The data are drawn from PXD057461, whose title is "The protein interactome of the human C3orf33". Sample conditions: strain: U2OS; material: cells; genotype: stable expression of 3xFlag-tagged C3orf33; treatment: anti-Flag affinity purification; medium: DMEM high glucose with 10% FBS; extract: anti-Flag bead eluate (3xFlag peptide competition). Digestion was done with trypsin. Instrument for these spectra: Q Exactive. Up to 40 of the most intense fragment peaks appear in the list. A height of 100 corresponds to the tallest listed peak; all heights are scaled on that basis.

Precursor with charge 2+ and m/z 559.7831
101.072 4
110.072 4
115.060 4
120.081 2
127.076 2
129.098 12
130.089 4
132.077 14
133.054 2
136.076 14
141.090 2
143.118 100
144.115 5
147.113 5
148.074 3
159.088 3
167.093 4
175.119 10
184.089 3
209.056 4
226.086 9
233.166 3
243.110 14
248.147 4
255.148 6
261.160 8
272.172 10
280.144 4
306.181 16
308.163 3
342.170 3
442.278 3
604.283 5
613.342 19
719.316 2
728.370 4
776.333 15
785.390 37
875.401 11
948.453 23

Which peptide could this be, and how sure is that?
{"[+57.0215]-IYGDGNAVPR": "high"}

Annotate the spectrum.
136.08 = Y immonium | 143.12 = a1 | 175.12 = y1 | 243.11 = int(GNA) | 255.15 = y2-NH3 | 272.17 = y2 | 306.18 = a2 | 442.28 = y4 | 613.34 = y6 | 728.37 = y7 | 785.39 = y8 | 948.45 = y9